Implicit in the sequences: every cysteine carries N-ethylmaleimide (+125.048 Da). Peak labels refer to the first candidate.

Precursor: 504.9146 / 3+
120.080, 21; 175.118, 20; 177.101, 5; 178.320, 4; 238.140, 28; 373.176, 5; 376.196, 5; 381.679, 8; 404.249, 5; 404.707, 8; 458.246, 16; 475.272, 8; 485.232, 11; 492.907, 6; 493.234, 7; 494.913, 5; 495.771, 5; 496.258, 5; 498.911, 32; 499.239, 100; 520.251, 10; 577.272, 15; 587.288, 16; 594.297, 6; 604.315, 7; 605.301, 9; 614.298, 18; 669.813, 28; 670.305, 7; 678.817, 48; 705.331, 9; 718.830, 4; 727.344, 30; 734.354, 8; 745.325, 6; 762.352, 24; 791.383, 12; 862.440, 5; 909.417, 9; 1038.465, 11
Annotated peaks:
* 175.12 = y1 +R
* 475.27 = y4 +GSR
* 238.14 = y4++
* 604.32 = y5 +E
* 376.20 = y6++ +F
* 404.71 = y7++ +G
* 614.30 = y11++
* 678.82 = y12++ +E
* 520.25 = b4
* 577.27 = b5 +G
* 705.33 = b6 +Q
* 762.35 = b7 +G
* 381.68 = b7++
* 909.42 = b8 +F
* 1038.47 = b9 +E
* 669.81 = b12++ +GSR
* 458.25 = y4-NH3
* 587.29 = y5-NH3
* 734.35 = y6-NH3
* 791.38 = y7-NH3
* 670.31 = y12-NH3++
* 745.33 = b7-NH3
* 498.91 = precursor-H2O+++
* 499.24 = precursor-NH3+++
* 120.08 = imm. F
Top hit: RESFGQGFEGSRR
Estimated probability: 99%
Modifications: none | Backbone bonds with an ion: 9 of 12 | Neutral mass: 1511.722 Da

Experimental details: Organisms in this study: Yarrowia lipolytica and Rhodotorula toruloides. Sample details: strain: IFO0880; material: cells; method: label-free data-dependent acquisition, Orbitrap Fusion Lumos. Protein cleavage by trypsin. Fragmentation: HCD.